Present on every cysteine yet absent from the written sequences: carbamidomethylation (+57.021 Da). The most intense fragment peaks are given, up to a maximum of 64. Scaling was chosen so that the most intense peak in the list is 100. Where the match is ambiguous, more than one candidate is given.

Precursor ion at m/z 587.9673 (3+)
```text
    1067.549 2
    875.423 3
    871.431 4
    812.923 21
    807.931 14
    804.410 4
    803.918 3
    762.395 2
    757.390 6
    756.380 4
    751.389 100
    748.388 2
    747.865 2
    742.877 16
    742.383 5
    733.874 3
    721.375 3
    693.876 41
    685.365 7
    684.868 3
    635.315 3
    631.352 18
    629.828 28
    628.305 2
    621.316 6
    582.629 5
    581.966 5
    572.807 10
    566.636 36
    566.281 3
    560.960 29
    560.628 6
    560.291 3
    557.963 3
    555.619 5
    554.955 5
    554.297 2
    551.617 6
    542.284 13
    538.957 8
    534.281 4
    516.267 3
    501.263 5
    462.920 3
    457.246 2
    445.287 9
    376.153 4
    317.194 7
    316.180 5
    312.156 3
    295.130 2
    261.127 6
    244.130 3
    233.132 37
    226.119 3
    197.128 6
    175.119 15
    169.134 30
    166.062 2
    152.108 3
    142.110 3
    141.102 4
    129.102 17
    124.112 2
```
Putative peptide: M[Oxidation]IDKNLREDGEKAAR
Match confidence: 99%
Formula: C71H124N24O26S
Precursor mass error: -2.2 ppm
Order not fixed by the main ion series: E8-D9, G10-E11
Assignments:
175.119: y1
197.128: b2-CH4SO
233.132: a2
244.130: int. DK
261.127: b2
312.156: b3-CH4SO
316.180: y6(2+)
317.194: y3
376.153: b3
445.287: y4
462.920: y12(3+)
501.263: y13(3+)
516.267: y9(2+)
538.957: y14(3+)
554.297: b5-CH4SO
566.281: b9(2+)
566.636: prec-CH4SO(3+)
572.807: y10(2+)
581.966: prec-H2O(3+)
621.316: y11-NH3(2+)
629.828: y11(2+)
631.352: y6
684.868: y12-H2O(2+)
685.365: y12-NH3(2+)
693.876: y12(2+)
742.383: y13-H2O(2+)
742.877: y13-NH3(2+)
751.389: y13(2+)
807.931: y14(2+)
875.423: y8
1067.549: b9-CH4SO

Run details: Sample species: Homo sapiens. Conditions of this sample: clinical group: histologically normal; time: adult; material: natural killer cells; extract: basic reversed-phase peptide fractionation; method: basic reversed-phase fractionation, LTQ Orbitrap Elite; fraction: 21. The protease here was trypsin. Fragmentation by HCD.